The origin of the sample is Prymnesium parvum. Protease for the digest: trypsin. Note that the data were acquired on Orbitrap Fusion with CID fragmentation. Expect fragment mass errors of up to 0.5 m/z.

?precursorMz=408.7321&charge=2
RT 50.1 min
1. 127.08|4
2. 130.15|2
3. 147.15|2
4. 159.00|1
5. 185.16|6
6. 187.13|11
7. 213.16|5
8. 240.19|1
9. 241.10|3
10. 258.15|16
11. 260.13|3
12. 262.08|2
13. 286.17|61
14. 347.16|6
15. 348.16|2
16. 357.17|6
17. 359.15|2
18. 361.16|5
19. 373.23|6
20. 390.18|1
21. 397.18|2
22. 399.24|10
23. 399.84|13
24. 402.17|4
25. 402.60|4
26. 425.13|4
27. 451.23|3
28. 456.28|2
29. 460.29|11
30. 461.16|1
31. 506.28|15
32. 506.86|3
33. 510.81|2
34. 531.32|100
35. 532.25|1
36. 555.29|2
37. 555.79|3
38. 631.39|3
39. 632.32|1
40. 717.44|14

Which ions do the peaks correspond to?
147.15 y1, 258.15 a2, 262.08 y2, 286.17 b2, 357.17 b3, 361.16 y3, 399.84 prec-H2O^2+, 456.28 b4, 460.29 y4, 461.16 y4 M+1, 531.32 y5, 532.25 y5 M+1, 717.44 y6

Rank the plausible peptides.
VWAVVDK
Probability correct: 99%

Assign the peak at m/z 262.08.
m/z 262.08 is due to y2, that is, the last 2 residues (DK), charge 1+.

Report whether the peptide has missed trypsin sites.
The peptide contains none.

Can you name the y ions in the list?
y1, y2, y3, y4, y5 and y6.